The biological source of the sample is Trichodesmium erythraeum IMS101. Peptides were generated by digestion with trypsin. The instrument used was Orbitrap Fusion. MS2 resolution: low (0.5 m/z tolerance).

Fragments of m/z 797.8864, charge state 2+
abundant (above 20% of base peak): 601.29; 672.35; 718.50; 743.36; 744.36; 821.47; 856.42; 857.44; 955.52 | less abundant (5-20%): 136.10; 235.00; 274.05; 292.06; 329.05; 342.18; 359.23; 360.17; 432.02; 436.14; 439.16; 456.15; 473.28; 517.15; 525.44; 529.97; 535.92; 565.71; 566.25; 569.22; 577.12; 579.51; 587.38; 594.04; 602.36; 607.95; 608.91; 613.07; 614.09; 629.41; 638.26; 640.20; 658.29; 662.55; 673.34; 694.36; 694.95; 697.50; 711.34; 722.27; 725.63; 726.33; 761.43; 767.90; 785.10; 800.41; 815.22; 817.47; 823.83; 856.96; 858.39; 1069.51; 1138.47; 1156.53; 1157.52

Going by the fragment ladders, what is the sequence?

The precursor ion at m/z 797.8864 carries charge 2+, so its neutral mass is 1593.758 Da.

y series, C-terminal end first, starting from the mass of water plus a proton (19.018):
y(n) 359.23: +340.21 = an unresolved gap
y(n) 473.28: +114.05 = N
y(n) 601.29: +128.01 = K/Q
y(n) 672.35: +71.06 = A
y(n) 743.36: +71.01 = A
y(n) 856.42: +113.06 = L/I
y(n) 955.52: +99.10 = V
y(n) 1069.51: +113.99 = N
y(n) 1156.53: +87.02 = S
The whole peptide (MH+) lies 438.24 above the last y ion, matching an unresolved gap

Beginning at a proton (1.007), read the b ions from the N-terminus:
b(n) 292.06: +291.05 = a gap consistent with C(+57.02) + M, or K/Q + Y
b(n) 439.16: +147.10 = maybe F, or M(+15.99)
b(n) 640.20: +201.04 = a gap consistent with N + S

Putting the steps together: (291.05 Da)(147.10 Da)SNVLAA(K/Q)N(340.21 Da). This is not a full sequence. L is written for L/I.

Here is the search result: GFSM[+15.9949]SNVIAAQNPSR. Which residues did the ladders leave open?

Gap 291.05 -> GFS (291.122)
Gap 147.10 -> M[+15.9949] (147.035)
Gap 340.21 -> PSR (340.186)
Peptide mass: 1593.757 Da (calculated).

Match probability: 0.99
Fragment annotation: b3-H2O (274.05), b3 (292.06), y3-NH3 (342.18), y3 (359.23), b4 (439.16), y4-NH3 (456.15), y4 (473.28), y5 (601.29), y5+i (602.36), b6 (640.20), y6 (672.35), y6+i (673.34), a7 (711.34), b7-NH3 (722.27), y7-NH3 (726.33), y7 (743.36), y7+i (744.36), y8 (856.42), y9 (955.52), y10 (1069.51), y11-H2O (1138.47), y11 (1156.53), y11+i (1157.52)